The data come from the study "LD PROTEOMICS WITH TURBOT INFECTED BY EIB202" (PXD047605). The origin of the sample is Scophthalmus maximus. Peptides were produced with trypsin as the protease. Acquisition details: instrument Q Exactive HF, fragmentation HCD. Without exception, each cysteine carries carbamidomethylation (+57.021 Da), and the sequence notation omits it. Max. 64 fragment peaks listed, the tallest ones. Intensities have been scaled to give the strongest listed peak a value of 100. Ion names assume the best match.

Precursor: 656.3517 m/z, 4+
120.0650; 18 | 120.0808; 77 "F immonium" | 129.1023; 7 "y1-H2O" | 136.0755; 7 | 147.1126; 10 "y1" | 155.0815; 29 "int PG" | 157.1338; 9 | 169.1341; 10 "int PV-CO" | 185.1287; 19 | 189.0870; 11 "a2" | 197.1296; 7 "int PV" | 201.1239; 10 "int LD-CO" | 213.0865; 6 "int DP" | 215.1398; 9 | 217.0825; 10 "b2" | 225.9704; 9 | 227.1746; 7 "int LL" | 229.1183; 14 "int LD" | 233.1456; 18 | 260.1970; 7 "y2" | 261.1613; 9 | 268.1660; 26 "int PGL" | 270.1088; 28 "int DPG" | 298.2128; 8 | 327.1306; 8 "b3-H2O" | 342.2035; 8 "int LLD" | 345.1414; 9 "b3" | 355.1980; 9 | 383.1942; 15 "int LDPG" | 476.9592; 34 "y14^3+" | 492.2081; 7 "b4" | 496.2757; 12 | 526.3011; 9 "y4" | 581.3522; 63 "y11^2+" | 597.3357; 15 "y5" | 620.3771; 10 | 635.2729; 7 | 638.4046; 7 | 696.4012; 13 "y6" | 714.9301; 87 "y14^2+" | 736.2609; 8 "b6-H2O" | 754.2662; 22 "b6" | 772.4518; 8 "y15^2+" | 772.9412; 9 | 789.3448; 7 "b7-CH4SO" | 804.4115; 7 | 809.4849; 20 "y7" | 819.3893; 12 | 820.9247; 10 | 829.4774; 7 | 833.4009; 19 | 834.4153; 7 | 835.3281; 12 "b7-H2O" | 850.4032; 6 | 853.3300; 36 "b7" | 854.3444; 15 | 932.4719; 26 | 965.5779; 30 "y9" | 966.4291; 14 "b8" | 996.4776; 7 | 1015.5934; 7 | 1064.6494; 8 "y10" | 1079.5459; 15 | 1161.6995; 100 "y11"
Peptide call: DTQFDM(ox)VLLDPGLPVGVLVAHELK
Posterior probability: 99%
Modified residues: oxidation on M6
Intensity explained: 73%
Order not shown by the fragments: D1-T2, D5-M6, P11-L13, G16-V17, H21-E22